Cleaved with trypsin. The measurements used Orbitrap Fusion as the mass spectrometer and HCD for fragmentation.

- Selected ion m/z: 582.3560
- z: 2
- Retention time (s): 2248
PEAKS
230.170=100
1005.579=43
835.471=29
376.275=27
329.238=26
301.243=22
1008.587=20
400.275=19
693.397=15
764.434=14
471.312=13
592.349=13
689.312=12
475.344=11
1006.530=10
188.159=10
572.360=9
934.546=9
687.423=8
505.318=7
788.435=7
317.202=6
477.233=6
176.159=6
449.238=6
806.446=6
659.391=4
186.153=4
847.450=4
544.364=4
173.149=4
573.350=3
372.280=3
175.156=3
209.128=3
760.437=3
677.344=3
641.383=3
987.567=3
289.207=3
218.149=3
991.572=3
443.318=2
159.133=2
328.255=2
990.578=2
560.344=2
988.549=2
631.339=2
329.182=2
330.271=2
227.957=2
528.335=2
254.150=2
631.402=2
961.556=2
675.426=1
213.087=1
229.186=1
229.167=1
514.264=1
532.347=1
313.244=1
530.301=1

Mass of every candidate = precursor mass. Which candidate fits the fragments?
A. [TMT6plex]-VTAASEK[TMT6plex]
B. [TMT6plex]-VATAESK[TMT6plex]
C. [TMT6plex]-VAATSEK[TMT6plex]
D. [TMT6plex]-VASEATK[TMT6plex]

[TMT6plex]-VAATSEK[TMT6plex], listed as C. b and y ions that find a matching peak: 8 for A, 8 for B, 12 for C and 6 for D.

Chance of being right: 99%
Matched peaks:
230.170 whole tag
301.243 a1
329.238 b1
372.280 a2
376.275 y1
400.275 b2
443.318 a3
471.312 b3
505.318 y2
544.364 a4
572.360 b4
573.350 prec-H2O 2+
592.349 y3
641.383 b5-H2O
659.391 b5
693.397 y4
760.437 a6
764.434 y5
788.435 b6
835.471 y6